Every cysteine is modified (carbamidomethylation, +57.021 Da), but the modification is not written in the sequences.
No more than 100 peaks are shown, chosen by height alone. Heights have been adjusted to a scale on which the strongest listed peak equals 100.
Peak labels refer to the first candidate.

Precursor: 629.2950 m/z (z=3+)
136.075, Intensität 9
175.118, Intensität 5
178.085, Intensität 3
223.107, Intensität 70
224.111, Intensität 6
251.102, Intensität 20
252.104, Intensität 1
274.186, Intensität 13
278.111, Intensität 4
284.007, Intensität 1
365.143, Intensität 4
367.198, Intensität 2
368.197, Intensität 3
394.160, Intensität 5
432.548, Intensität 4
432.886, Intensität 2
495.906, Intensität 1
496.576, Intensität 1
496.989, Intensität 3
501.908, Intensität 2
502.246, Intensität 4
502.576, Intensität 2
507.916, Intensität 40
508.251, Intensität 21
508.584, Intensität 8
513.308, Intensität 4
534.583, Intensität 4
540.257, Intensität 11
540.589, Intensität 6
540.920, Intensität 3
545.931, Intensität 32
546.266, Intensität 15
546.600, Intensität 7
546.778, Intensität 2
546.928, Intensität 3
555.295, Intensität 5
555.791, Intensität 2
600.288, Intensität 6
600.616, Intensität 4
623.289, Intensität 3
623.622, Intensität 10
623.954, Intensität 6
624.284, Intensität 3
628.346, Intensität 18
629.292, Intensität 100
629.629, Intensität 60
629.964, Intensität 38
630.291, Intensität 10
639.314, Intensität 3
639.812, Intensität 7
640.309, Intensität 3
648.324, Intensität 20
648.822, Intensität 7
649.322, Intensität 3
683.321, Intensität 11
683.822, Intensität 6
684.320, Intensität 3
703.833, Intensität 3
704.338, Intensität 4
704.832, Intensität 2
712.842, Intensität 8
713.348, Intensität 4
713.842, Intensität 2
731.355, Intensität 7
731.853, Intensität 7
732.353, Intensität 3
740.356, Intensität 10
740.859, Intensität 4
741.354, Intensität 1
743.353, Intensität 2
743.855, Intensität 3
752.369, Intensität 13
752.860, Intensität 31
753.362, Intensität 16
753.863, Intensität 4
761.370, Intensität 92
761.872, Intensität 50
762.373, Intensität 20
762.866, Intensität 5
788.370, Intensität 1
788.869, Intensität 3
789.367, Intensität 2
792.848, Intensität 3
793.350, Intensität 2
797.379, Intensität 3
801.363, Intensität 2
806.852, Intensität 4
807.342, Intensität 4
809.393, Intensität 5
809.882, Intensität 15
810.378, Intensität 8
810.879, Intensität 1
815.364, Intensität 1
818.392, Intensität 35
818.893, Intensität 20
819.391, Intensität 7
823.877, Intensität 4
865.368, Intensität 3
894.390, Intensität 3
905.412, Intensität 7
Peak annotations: 175.118 -> y1 | 274.186 -> y2 | 555.295 -> y9^2+ | 648.324 -> y11^2+ | 712.842 -> y12^2+ | 761.370 -> y13^2+ | 507.916 -> y13^3+ | 818.392 -> y14^2+ | 545.931 -> y14^3+ | 600.288 -> y15^3+ | 251.102 -> b2 | 365.143 -> b3 | 806.852 -> b14^2+ | 546.778 -> y9-NH3^2+ | 639.314 -> y11-H2O^2+ | 639.812 -> y11-NH3^2+ | 703.833 -> y12-H2O^2+ | 704.338 -> y12-NH3^2+ | 752.369 -> y13-H2O^2+ | 752.860 -> y13-NH3^2+ | 809.393 -> y14-H2O^2+ | 809.882 -> y14-NH3^2+ | 223.107 -> a2 | 623.289 -> parent-H2O^3+ | 623.622 -> parent-NH3^3+ | 629.292 -> parent^3+ | 278.111 -> int. YN | 136.075 -> Imm-Y | 224.111 -> a2 M+1 | 252.104 -> b2 M+1 | 508.251 -> y13^3+ M+1 | 508.584 -> y13^3+ M+2 | 546.266 -> y14^3+ M+1 | 546.600 -> y14^3+ M+2 | 555.791 -> y9^2+ M+1 | 623.954 -> parent-NH3^3+ M+1 | 624.284 -> parent-NH3^3+ M+2 | 629.629 -> parent^3+ M+1 | 629.964 -> parent^3+ M+2 | 640.309 -> y11-NH3^2+ M+1 | 648.822 -> y11^2+ M+1 | 649.322 -> y11^2+ M+2 | 713.348 -> y12^2+ M+1 | 753.362 -> y13-NH3^2+ M+1 | 753.863 -> y13-NH3^2+ M+2 | 761.872 -> y13^2+ M+1 | 762.373 -> y13^2+ M+2 | 810.378 -> y14-NH3^2+ M+1 | 810.879 -> y14-NH3^2+ M+2 | 818.893 -> y14^2+ M+1 | 819.391 -> y14^2+ M+2
Top hit: SYNPEGESSGRYREVR
Confidence: confident
Calculated mass: 1884.8715 Da | Precursor error: -4.4 ppm | Share of listed intensity explained: 81% | Cleavages seen: 8 of 15 | Protein match: DNA-directed RNA polymerase II subunit GRINL1A (POLR2M, P0CAP2) | Protein positions: 342-357 | Organism: Homo sapiens | Precursor neutral mass: 1884.863 Da | Order not fixed by the main ion series: G6-E7, S8-E14

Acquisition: The sample was obtained from Homo sapiens. Enzyme: trypsin. Tandem mass spectra were obtained by HCD.